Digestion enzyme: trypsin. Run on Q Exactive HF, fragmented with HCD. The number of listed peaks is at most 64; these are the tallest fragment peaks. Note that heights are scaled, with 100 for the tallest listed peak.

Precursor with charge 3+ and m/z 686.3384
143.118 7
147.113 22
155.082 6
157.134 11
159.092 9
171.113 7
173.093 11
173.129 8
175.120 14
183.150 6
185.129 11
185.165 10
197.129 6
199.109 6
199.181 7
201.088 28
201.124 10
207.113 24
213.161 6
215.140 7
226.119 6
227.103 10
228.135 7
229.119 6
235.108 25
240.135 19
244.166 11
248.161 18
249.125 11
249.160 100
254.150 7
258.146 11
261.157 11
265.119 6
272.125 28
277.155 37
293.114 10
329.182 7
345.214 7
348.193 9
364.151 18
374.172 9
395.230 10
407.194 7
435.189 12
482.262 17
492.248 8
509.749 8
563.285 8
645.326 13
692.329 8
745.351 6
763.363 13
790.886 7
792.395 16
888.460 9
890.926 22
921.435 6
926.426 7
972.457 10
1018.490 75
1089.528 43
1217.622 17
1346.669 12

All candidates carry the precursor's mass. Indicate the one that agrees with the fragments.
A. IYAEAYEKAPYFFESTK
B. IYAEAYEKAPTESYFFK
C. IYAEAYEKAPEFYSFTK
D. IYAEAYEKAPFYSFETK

(C)

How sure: 99%
Peak annotations:
ion	m/z
y1	147.113
int. AE-CO	173.093
int. PE-CO	199.109
int. AE	201.088
int. YA-CO	207.113
int. PE	227.103
int. YA	235.108
int. EK-H2O	240.135
y2	248.161
int. FT	249.125
a2	249.160
int. EK	258.146
int. YE-CO	265.119
int. AEA	272.125
b2	277.155
int. YE	293.114
int. EKA	329.182
b3	348.193
int. YAE	364.151
int. PEF	374.172
y3	395.230
int. YAEA	435.189
y4	482.262
int. AYEK	492.248
y8(2+)	509.749
y5	645.326
y13(2+)	790.886
y6	792.395
y15(2+)	890.926
y7	921.435
y16(2+)	972.457
y8	1018.490
y9	1089.528
y10	1217.622
y11	1346.669